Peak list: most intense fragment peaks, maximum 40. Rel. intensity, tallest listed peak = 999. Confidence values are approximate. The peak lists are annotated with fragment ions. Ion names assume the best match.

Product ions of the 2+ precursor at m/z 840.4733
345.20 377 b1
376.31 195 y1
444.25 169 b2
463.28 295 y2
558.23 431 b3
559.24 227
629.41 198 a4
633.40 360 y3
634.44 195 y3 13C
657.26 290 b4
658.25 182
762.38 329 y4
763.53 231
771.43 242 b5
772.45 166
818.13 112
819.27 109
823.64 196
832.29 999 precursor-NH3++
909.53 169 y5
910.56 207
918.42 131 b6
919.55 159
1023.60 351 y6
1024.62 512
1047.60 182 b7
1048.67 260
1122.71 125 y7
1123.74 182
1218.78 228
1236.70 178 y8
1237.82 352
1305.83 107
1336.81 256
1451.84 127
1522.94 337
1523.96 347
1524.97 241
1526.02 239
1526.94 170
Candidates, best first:
- [TMT6plex]-DVNVNFEK[Acetyl]SK[TMT6plex] | secure, 99%
Monoisotopic mass: 1678.9296 Da
Precursor error: +1.5 ppm
Bonds covered: 9 of 9
Precursor neutral mass: 1678.932 Da
Residues the ladder does not order: none

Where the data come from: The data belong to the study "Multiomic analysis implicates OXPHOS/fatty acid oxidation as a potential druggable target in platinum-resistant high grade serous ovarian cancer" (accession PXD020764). The sample under study is from Homo sapiens. The sample: material: cells; health: high grade serous ovarian cancer; extract: acetyl-lysine peptide enrichment (acetylome); multiplexed conditions: cell line pairs (platinum-sensitive and resistant), carboplatin 8 h, 24 h or vehicle, plus bridge channel. Cleavage enzyme: trypsin. Precursors were fragmented using CID; instrument: Orbitrap Fusion. Low-resolution MS/MS; allow 0.5 m/z on fragment masses.